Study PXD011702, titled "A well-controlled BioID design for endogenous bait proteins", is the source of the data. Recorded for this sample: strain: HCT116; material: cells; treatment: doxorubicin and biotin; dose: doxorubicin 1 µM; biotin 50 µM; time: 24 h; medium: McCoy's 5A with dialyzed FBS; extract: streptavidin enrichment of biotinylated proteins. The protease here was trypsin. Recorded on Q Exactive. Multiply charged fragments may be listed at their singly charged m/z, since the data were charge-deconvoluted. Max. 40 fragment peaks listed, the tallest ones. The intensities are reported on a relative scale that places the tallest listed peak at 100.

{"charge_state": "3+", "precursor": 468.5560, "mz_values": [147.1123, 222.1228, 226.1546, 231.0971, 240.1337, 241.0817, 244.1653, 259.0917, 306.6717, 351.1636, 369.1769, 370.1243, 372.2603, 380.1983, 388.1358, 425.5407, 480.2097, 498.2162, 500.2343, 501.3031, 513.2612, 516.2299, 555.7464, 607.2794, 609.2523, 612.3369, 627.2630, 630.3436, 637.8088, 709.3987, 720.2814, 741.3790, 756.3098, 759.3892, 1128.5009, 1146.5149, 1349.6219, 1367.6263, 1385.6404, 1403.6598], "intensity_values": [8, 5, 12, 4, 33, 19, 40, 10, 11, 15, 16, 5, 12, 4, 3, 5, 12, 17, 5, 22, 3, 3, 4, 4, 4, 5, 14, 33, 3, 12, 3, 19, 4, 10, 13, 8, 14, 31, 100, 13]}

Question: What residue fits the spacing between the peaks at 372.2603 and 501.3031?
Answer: The peaks are 129.0428 apart, matching glutamate (E) with residue mass 129.0426.

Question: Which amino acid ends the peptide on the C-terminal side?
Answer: Lysine, K.

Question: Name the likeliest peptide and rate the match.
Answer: EKEEEEEEKPK
Conf.: firm, 99%

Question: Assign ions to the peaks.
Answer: 147.1123: y1 +K | 244.1653: y2 +P | 372.2603: y3 +K | 501.3031: y4 +E | 630.3436: y5 +E | 759.3892: y6 +E | 380.1983: y6++ | 1146.5149: y9 +EEE | 637.8088: y10++ +K | 425.5407: y10+++ | 516.2299: b4 | 226.1546: y2-H2O | 612.3369: y5-H2O | 306.6717: y5-H2O++ | 741.3790: y6-H2O | 500.2343: y8-H2O++ | 1128.5009: y9-H2O | 240.1337: b2-H2O | 369.1769: b3-H2O | 498.2162: b4-H2O | 627.2630: b5-H2O | 756.3098: b6-H2O | 1403.6598: parent | 231.0971: internal-EE-CO | 241.0817: internal-EE-H2O | 259.0917: internal-EE | 370.1243: internal-EEE-H2O | 388.1358: internal-EEE